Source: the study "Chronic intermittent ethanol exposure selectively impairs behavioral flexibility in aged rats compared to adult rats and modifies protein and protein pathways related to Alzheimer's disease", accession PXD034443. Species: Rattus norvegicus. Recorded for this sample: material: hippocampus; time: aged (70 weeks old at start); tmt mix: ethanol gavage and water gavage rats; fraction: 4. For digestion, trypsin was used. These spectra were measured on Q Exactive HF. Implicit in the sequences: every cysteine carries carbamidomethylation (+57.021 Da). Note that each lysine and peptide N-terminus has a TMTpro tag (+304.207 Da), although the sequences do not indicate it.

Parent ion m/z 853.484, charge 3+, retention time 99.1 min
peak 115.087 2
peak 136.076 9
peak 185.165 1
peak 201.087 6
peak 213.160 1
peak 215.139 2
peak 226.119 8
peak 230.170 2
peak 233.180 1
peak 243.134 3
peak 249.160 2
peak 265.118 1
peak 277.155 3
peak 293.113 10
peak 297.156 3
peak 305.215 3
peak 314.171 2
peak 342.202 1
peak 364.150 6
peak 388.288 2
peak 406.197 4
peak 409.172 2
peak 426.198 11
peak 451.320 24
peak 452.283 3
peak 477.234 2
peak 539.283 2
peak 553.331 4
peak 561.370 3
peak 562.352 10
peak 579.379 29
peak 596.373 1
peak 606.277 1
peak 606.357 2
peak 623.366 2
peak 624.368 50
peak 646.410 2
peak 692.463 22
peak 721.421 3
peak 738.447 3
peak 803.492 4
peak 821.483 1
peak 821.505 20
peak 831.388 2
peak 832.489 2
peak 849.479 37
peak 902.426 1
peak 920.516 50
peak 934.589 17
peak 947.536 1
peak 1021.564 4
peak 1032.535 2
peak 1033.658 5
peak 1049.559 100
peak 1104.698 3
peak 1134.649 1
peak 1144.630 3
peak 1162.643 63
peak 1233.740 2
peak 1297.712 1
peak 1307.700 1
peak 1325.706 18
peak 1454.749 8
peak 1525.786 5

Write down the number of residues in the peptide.
It contains 17 residues.

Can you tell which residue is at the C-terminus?
It is lysine (K).

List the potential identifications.
FTAPQAELYEAVLEIQK (confident)

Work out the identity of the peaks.
451.32: y1 | 579.38: y2 | 692.46: y3 | 821.51: y4 | 934.59: y5 | 1033.66: y6 | 1104.70: y7 | 1233.74: y8 | 452.28: b1 | 553.33: b2 | 624.37: b3 | 721.42: b4 | 849.48: b5 | 920.52: b6 | 1049.56: b7 | 1162.64: b8 | 1325.71: b9 | 1454.75: b10 | 1525.79: b11 | 561.37: y2-18 | 562.35: y2-17 | 803.49: y4-18 | 606.36: b3-18 | 1032.54: b7-17 | 1144.63: b8-18 | 1307.70: b9-18 | 596.37: a3 | 821.48: a5 | 1021.56: a7 | 1134.65: a8 | 1297.71: a9 | 185.17: internal VL-28 | 201.09: internal AE | 213.16: internal VL | 215.14: internal EL-28 | 226.12: internal PQ | 243.13: internal EL | 249.16: internal LY-28 | 265.12: internal YE-28 | 277.16: internal LY | 293.11: internal YE | 297.16: internal APQ | 314.17: internal AEL | 342.20: internal VLE | 364.15: internal YEA | 406.20: internal ELY | 426.20: internal PQAE | 477.23: internal AELY | 539.28: internal PQAEL | 136.08: Imm-Y | 305.22: tag ion

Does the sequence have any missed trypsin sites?
Zero missed sites.